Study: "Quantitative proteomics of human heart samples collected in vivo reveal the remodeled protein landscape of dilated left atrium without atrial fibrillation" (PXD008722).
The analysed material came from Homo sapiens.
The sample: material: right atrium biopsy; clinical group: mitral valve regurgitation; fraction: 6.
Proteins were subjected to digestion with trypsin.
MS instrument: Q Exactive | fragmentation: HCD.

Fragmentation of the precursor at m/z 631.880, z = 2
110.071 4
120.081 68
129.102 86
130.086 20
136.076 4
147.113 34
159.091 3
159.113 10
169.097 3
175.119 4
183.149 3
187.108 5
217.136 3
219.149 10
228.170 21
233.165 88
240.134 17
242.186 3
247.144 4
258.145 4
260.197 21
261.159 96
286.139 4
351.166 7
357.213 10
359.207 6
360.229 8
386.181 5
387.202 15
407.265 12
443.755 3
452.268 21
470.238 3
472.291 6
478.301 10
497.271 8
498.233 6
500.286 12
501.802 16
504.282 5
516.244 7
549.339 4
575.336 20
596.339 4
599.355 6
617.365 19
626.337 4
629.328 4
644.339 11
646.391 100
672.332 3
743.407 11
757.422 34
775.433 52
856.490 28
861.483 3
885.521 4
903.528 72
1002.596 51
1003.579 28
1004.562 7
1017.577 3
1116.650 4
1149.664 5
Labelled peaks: 147.113: y1 +K, 260.197: y2 +L, 407.265: y3 +F, 478.301: y4 +A, 549.339: y5 +A, 646.391: y6 +P, 775.433: y7 +E, 903.528: y8 +K, 452.268: y8++, 1002.596: y9 +V, 501.802: y9++, 1149.664: y10 +F, 575.336: y10++, 261.159: b2 +LF, 360.229: b3 +V, 617.365: b5 +KE, 856.490: b8 +PAA, 1116.650: b10 +FL, 129.102: y1-H2O, 130.086: y1-NH3, 242.186: y2-H2O, 757.422: y7-H2O, 885.521: y8-H2O, 443.755: y8-NH3++, 599.355: b5-H2O, 233.165: a2, 169.097: internal PA, 219.149: internal FV-CO, 228.170: internal VK, 240.134: internal PAA, 247.144: internal FV, 258.145: internal KE, 357.213: internal VKE, 387.202: internal PAAF, 500.286: internal PAAFL, 504.282: internal FVKE, 120.081: Imm-F
Potential peptides:
1. LFVKEPAAFLK (prob. 99%)
Formula: C63H99N13O14
Monoisotopic mass: 1261.7434 Da
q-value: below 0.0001